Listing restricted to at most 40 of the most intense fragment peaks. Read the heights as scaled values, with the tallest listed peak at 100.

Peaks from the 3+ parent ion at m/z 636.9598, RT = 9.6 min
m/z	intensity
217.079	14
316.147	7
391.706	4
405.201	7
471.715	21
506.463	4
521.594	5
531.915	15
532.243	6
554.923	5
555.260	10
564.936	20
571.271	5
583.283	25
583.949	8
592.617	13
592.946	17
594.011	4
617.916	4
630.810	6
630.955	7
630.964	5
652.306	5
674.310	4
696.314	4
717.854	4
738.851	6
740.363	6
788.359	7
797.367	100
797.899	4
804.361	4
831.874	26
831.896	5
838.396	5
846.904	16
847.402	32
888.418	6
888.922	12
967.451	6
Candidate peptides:
#1 SEVPDRAPDSRHEEGLD - 90%
Mods: none
Bonds covered: 6 of 16
Organism: Mus musculus
Residues whose order the peaks leave open: S1-E2, P4-D9, S10-E13, E14-G15
Annotated peaks: b2 (217.079), b3 (316.147), y8^2+ (471.715), y14^3+ (531.915), y15^3+ (564.936), parent-H2O^3+ (630.955), internal PDRAPD (652.306), b13^2+ (738.851), y14-H2O^2+ (788.359), y14^2+ (797.367), b15^2+ (831.874), y15-NH3^2+ (838.396), y15^2+ (846.904), y15^2+ 13C (847.402), b16^2+ (888.418), b16^2+ 13C (888.922), b9 (967.451)

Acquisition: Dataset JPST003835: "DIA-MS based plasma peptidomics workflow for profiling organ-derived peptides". In terms of species, the sample is from Mus musculus. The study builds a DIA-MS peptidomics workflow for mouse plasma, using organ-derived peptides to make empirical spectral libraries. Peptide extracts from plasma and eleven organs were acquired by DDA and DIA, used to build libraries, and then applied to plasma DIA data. Conditions of this sample: material: kidney; extract: endogenous peptide extract. No digest: the peptides were measured without adding a protease. Instrument for these spectra: timsTOF HT.